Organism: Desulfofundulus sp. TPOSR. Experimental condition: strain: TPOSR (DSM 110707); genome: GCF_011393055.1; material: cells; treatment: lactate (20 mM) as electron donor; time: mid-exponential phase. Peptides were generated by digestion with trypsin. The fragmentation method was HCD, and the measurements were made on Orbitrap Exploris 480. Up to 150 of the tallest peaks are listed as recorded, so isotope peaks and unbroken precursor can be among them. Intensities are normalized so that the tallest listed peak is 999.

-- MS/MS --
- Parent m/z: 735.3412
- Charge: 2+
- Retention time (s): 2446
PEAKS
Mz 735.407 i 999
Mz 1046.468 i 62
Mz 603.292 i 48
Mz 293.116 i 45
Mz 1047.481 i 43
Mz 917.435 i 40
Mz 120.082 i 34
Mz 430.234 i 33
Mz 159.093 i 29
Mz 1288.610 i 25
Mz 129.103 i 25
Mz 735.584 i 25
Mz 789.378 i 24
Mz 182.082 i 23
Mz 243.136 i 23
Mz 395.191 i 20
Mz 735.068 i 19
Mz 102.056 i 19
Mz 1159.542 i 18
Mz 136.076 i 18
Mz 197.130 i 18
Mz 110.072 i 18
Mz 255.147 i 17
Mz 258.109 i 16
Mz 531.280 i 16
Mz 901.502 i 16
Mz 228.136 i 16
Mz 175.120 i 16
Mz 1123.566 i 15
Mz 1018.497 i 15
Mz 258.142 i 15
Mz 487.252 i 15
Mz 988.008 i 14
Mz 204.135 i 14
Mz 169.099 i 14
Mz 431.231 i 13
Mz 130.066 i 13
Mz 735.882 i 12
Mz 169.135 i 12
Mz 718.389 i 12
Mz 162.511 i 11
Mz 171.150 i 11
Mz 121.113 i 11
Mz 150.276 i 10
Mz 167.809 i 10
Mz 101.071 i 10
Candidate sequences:
#1 RDPSFWQELEY	99%
PTMs: none
Molecular formula: C68H92N16O21
Calculated monoisotopic mass: 1468.6623 Da
Bond coverage: 6 of 10
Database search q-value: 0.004
Protein: Tryptophan synthase beta chain (trpB, A0A1M6HGP1)
Neutral mass: 1468.668 Da
Assigned peaks: [(1046.468, "b8"), (603.292, "b5"), (293.116, "y2-H2O"), (917.435, "b7"), (120.082, "immonium F"), (159.093, "immonium W"), (1288.610, "b10"), (789.378, "b6"), (182.082, "y1"), (243.136, "EL internal"), (395.191, "b6++"), (102.056, "immonium E"), (1159.542, "b9"), (136.076, "immonium Y"), (258.109, "QE internal"), (101.071, "immonium Q")]